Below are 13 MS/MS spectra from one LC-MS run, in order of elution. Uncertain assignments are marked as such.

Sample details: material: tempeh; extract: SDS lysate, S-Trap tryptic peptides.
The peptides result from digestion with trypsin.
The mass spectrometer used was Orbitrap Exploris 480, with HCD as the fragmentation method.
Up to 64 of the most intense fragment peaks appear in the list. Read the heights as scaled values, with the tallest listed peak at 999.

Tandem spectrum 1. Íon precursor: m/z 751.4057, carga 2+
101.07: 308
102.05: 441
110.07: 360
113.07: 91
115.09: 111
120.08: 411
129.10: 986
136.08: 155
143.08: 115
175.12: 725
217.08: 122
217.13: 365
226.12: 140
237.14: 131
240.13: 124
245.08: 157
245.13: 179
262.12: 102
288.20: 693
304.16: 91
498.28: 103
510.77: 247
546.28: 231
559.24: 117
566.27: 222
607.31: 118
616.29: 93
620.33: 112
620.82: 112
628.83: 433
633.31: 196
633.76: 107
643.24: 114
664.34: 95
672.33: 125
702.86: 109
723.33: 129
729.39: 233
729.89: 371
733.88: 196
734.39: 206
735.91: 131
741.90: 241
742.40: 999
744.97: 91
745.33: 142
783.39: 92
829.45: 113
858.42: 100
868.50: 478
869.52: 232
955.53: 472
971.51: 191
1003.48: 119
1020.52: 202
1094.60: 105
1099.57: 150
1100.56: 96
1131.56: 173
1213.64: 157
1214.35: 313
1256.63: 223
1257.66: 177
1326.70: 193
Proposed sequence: FNQRSPQLQNLR isolated at M+1
Probability: 99%
Modifications: none; Elemental formula: C64H105N23O19; Bond coverage: 8 of 11; Neutral mass: 1500.797 Da (M+1 peak)
Assignments:
175.12 y1
288.20 y2
868.50 y7
955.53 y8
262.12 b2
546.28 b4
633.31 b5
858.42 b7
971.51 b8
1099.57 b9
607.31 b10^2
1326.70 b11
1094.60 y9-NH3
616.29 b5-NH3
741.90 precursor-H2O^2
742.40 precursor-NH3^2
101.07 imm Q
120.08 imm F

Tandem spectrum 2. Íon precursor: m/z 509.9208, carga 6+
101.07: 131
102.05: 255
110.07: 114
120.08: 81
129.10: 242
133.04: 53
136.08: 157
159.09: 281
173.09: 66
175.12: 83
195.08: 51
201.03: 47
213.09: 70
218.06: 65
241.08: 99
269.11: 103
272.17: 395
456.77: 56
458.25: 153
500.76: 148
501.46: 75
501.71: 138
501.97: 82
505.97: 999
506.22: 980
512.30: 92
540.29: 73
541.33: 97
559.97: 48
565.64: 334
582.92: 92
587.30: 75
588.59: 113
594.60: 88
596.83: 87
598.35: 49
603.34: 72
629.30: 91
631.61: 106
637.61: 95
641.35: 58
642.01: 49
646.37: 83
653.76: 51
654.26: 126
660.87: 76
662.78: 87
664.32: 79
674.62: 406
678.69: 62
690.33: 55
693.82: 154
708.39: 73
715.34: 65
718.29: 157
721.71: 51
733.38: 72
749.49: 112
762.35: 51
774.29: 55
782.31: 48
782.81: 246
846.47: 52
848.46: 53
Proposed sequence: GC(cam)ETRN(deam)GVEENIC(cam)TLKLHENIARPSR
Probability: 55%
Alternatives: GC(cam)ETRNGVEEN(deam)IC(cam)TLKLHENIARPSR, 20%; GC(cam)ETRNGVEENIC(cam)TLKLHENIARPSR isolated at M+1, 10%
Neutral mass: 3053.481 Da
Assignments (first sequence):
175.12 y1
540.29 y9^2
596.83 y10^2
660.87 y11^2
512.30 y13^3
565.64 y14^3
603.34 y15^3
641.35 y16^3
218.06 b2
102.05 imm E
110.07 imm H
133.04 imm C(cam)

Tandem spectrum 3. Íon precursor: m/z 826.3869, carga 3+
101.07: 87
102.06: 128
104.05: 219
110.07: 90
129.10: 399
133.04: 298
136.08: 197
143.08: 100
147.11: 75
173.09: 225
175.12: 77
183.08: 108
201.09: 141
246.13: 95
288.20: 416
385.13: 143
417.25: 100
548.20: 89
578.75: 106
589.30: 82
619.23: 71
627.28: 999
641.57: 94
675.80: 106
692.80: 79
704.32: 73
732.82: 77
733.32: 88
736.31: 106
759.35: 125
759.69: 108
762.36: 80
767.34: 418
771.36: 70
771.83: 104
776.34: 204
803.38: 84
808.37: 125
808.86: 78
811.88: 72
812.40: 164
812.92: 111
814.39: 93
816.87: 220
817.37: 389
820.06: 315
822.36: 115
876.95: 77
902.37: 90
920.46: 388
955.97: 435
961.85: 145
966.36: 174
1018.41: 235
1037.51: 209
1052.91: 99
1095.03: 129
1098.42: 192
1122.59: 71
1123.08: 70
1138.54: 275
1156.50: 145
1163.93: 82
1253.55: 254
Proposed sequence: EASDYASETAQKTKDYVGDAAQK isolated at M+1
Probability: 90%
Modifications: none; Elemental formula: C104H162N28O42; Bond coverage: 9 of 22; Neutral mass: 2476.139 Da (M+1 peak)
Assignments:
147.11 y1
417.25 y4
589.30 y6
876.95 y16^2
920.46 y17^2
955.97 y18^2
1037.51 y19^2
1095.03 y20^2
1138.54 y21^2
201.09 b2
129.10 y1-H2O
183.08 b2-H2O
385.13 b4-H2O
548.20 b5-H2O
619.23 b6-H2O
102.06 a1
173.09 a2
820.06 precursor-H2O^3
101.07 imm Q
136.08 imm Y

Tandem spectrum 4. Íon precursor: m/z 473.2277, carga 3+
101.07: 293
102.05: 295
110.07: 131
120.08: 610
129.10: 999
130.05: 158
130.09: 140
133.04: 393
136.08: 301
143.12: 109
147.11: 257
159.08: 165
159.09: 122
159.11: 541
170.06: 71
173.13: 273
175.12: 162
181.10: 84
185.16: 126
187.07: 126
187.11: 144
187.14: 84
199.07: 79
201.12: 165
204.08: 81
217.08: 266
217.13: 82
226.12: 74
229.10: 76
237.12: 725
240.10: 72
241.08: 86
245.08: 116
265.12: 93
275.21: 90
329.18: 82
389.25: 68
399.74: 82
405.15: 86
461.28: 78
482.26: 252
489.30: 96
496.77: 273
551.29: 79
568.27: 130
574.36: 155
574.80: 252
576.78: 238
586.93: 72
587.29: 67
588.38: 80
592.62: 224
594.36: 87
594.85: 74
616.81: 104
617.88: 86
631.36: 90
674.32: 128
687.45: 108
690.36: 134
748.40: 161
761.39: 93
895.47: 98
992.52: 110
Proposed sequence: TYC(cam)PFC(cam)VDVKK isolated at M+1
Probability: 99%
Modifications: carbamidomethylation on C3 and carbamidomethylation on C6; Elemental formula: C63H97N15O18S2; Bond coverage: 7 of 10; Neutral mass: 1416.661 Da (M+1 peak)
Assignments:
147.11 y1
275.21 y2
489.30 y4
748.40 y6
895.47 y7
992.52 y8
496.77 y8^2
576.78 y9^2
265.12 b2
129.10 y1-H2O
130.09 y1-NH3
568.27 y9-NH3^2
237.12 a2
120.08 imm F
133.04 imm C(cam)
136.08 imm Y

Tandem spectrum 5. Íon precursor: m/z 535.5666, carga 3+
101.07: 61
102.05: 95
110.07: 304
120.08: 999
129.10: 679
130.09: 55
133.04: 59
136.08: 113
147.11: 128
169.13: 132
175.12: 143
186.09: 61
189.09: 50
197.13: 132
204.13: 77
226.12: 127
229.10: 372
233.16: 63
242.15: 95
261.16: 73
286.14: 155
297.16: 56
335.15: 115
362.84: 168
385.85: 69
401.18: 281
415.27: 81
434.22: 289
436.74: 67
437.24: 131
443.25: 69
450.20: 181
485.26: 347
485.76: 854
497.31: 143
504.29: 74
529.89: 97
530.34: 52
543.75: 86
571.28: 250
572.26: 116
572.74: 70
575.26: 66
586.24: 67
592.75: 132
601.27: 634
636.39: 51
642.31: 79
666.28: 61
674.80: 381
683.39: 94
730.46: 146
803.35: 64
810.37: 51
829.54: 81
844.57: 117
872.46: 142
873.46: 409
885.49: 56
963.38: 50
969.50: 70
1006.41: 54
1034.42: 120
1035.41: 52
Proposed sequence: C(pyrocam)LFDRQC(cam)AHVC(cam)R
Probability: 75%
Neutral mass: 1603.678 Da
Assignments:
175.12 y1
335.15 y2
434.22 y3
571.28 y4
286.14 y4^2
642.31 y5
543.75 y8^2
601.27 y9^2
401.18 y9^3
674.80 y10^2
450.20 y10^3
803.35 b6
963.38 b7
1034.42 b8
586.24 b9^2
592.75 y9-NH3^2
229.10 a2
529.89 precursor-NH3^3
233.16 internal-LF-CO
261.16 internal-LF
101.07 imm Q
110.07 imm H
120.08 imm F
133.04 imm C(cam)

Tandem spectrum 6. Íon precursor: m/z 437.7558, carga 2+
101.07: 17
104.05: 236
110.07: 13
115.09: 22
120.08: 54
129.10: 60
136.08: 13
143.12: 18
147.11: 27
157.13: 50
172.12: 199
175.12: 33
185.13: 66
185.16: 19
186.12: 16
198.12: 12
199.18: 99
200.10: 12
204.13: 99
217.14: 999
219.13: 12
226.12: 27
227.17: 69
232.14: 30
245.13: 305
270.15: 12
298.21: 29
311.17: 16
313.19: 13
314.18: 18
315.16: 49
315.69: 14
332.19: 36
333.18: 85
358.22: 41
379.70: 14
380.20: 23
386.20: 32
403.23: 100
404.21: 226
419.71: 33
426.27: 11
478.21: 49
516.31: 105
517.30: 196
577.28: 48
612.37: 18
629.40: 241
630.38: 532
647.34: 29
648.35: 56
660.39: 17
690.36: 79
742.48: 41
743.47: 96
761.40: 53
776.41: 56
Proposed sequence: MIIIAQ(deam)GK
Probability: 85%
Modifications: deamidation on Q6; Elemental formula: C39H71N9O11S; Precursor mass error: -2.7 ppm; Bond coverage: 7 of 7; Neutral mass: 873.497 Da
Assignments:
147.11 y1
204.13 y2
333.18 y3
404.21 y4
517.30 y5
630.38 y6
315.69 y6^2
743.47 y7
245.13 b2
358.22 b3
129.10 y1-H2O
186.12 y2-H2O
315.16 y3-H2O
386.20 y4-H2O
217.14 a2
157.13 internal-IA-CO
185.13 internal-IA
199.18 internal-II-CO
227.17 internal-II
298.21 internal-IIA
104.05 imm M

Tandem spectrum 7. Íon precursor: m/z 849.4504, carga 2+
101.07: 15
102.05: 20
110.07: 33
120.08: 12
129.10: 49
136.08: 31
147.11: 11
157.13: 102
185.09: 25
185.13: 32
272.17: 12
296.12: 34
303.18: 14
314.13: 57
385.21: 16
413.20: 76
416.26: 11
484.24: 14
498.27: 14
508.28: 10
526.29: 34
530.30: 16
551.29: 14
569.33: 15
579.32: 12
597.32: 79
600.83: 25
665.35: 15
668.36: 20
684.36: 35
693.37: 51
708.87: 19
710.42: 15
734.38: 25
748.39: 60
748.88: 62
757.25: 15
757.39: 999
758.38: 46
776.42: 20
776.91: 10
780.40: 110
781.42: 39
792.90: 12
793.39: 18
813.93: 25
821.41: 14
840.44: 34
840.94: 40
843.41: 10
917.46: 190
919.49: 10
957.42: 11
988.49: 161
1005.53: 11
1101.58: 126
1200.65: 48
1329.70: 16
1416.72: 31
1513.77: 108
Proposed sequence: AIPSEVLAHSYNLRQ
Probability: 99%
Modifications: none; Elemental formula: C75H120N22O23; Precursor mass error: -2.0 ppm; Bond coverage: 14 of 14; Neutral mass: 1696.886 Da
Assignments:
303.18 y2
416.26 y3
530.30 y4
693.37 y5
780.40 y6
917.46 y7
988.49 y8
1101.58 y9
551.29 y9^2
1200.65 y10
600.83 y10^2
1329.70 y11
665.35 y11^2
1416.72 y12
708.87 y12^2
1513.77 y13
757.39 y13^2
813.93 y14^2
185.13 b2
597.32 b6
1005.53 b10
776.42 b14^2
748.39 y13-H2O^2
748.88 y13-NH3^2
579.32 b6-H2O
157.13 a2
569.33 a6
840.44 precursor-H2O^2
840.94 precursor-NH3^2
185.09 internal-PS
296.12 internal-PSE-H2O
314.13 internal-PSE
413.20 internal-PSEV
526.29 internal-PSEVL
101.07 imm Q
102.05 imm E
110.07 imm H
136.08 imm Y

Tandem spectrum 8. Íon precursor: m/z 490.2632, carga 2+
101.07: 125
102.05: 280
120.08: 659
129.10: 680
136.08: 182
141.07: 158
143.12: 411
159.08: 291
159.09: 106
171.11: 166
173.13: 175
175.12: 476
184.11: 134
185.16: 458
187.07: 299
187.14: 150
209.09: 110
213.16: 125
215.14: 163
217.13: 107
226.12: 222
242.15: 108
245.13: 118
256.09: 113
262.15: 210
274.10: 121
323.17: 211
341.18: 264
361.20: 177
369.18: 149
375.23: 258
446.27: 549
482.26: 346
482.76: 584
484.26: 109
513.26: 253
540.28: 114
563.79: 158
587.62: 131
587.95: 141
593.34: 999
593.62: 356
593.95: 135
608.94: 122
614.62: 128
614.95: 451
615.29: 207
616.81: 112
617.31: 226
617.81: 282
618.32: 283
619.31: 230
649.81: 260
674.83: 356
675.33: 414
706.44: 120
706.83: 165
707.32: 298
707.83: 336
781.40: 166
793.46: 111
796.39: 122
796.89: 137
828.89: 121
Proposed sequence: EGSIFAISR
Probability: 99%
Modifications: none; Elemental formula: C43H70N12O14; Precursor mass error: -1.6 ppm; Bond coverage: 7 of 8; Neutral mass: 978.512 Da
Assignments:
175.12 y1
262.15 y2
375.23 y3
446.27 y4
593.34 y5
793.46 y7
187.07 b2
274.10 b3
245.13 y2-NH3
256.09 b3-H2O
369.18 b4-H2O
102.05 a1
159.08 a2
120.08 imm F

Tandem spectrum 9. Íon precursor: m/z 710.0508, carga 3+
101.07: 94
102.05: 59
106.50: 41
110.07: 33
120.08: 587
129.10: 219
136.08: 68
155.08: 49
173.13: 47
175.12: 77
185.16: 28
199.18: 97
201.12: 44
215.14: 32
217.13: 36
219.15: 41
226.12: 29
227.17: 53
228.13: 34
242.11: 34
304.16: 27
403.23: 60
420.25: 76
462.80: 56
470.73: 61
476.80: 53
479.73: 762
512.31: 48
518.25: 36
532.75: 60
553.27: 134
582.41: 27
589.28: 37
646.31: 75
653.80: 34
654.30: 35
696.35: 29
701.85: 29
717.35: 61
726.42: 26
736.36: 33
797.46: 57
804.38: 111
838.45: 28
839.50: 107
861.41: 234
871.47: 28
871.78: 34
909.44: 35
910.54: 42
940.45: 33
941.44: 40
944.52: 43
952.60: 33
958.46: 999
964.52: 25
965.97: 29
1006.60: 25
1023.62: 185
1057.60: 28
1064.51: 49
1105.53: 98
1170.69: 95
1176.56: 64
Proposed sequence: ILVDGGSSDNFIQPRVAQVL
Probability: 50%
Neutral mass: 2127.131 Da
Assignments:
910.54 y8
1023.62 y9
512.31 y9^2
1170.69 y10
227.17 b2
958.46 b10
1105.53 b11
1006.60 y9-NH3
199.18 a2
101.07 imm Q
120.08 imm F

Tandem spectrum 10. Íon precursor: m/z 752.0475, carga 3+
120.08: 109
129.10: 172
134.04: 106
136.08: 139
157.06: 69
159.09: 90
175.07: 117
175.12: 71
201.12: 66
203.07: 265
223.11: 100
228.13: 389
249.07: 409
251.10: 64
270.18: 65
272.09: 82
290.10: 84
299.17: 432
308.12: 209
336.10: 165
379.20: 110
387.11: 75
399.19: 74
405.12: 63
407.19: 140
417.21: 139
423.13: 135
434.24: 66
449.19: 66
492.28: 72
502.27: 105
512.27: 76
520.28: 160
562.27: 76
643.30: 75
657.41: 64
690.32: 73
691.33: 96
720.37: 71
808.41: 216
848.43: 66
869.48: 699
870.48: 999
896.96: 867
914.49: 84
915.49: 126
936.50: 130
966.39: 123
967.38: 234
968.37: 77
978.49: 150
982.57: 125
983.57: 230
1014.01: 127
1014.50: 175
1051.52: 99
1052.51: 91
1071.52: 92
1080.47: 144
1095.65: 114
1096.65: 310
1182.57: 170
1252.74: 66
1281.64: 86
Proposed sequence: INAYPSVDLVMDKPN(-nh3)GPVWR
Probability: 70%
Neutral mass: 2253.121 Da
Assignments:
175.12 y1
808.41 y7
936.50 y8
1051.52 y9
1182.57 y10
1281.64 y11
848.43 y15^2
896.96 y16^2
978.49 y17^2
1014.01 y18^2
228.13 b2
299.17 b3
399.19 internal-PSVD
512.27 internal-PSVDL
136.08 imm Y
159.09 imm W
1014.50 y18^2 13C

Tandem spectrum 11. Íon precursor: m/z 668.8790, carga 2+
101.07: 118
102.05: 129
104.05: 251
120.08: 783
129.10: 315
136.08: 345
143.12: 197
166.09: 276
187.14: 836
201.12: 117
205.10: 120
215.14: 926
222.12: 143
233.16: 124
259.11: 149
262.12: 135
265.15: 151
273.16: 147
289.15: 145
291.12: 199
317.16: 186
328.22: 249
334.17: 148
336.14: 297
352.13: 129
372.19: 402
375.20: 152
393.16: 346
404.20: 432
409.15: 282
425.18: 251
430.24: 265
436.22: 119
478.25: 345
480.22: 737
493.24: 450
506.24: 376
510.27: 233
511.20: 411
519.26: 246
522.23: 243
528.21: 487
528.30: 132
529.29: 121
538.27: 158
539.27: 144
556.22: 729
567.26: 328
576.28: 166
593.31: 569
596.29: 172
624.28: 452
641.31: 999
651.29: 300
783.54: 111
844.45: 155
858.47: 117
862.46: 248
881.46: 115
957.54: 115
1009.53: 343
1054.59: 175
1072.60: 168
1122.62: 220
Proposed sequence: TLLFGDKPVTVF
Probability: 80%
Neutral mass: 1335.743 Da
Assignments:
166.09 y1
265.15 y2
862.46 y8
1009.53 y9
1122.62 y10
215.14 b2
328.22 b3
1072.60 b10
844.45 y8-H2O
1054.59 b10-H2O
187.14 a2
120.08 imm F

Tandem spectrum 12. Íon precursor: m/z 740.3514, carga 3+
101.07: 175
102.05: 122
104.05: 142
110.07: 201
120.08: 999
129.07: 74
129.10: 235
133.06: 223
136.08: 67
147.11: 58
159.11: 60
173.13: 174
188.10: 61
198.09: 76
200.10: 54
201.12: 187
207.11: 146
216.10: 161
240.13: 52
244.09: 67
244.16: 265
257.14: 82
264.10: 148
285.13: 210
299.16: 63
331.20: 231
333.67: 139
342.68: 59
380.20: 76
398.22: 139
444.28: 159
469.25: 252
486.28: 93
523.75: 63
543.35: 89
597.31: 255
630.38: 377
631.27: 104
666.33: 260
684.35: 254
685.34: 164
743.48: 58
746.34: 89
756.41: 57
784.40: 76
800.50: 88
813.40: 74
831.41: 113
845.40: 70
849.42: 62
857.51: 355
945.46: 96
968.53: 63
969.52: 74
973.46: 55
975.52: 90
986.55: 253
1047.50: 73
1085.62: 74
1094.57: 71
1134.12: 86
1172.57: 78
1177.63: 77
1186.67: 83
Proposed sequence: ISGEDLMVQAQPGVTC(cam)LGVMN
Probability: 90%
Modifications: carbamidomethylation on C16; Elemental formula: C92H155N25O32S3; Precursor mass error: -4.9 ppm; Bond coverage: 7 of 20; Neutral mass: 2218.032 Da
Assignments:
133.06 y1
264.10 y2
1047.50 y10
201.12 b2
746.34 b7
845.40 b8
973.46 b9
240.13 b3-H2O
173.13 a2
101.07 imm Q
102.05 imm E
104.05 imm M

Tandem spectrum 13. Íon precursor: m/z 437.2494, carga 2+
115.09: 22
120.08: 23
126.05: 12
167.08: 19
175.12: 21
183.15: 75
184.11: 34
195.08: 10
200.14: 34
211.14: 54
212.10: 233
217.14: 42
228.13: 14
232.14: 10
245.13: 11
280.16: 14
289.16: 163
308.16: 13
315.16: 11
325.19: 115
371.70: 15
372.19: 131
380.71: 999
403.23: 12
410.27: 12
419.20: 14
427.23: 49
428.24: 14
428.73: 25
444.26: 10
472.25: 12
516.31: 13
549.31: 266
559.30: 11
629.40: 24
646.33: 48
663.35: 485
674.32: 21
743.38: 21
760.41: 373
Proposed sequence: IPNLFGGR
Probability: 98%
Modifications: none; Elemental formula: C40H64N12O10; Precursor mass error: -3.0 ppm; Bond coverage: 6 of 7; Neutral mass: 872.484 Da
Assignments:
175.12 y1
232.14 y2
289.16 y3
549.31 y5
663.35 y6
760.41 y7
380.71 y7^2
211.14 b2
325.19 b3
419.20 y4-NH3
646.33 y6-NH3
743.38 y7-NH3
372.19 y7-NH3^2
308.16 b3-NH3
183.15 a2
428.24 precursor-H2O^2
428.73 precursor-NH3^2
184.11 internal-PN-CO
200.14 internal-NL-CO
212.10 internal-PN
228.13 internal-NL
472.25 internal-PNLF
120.08 imm F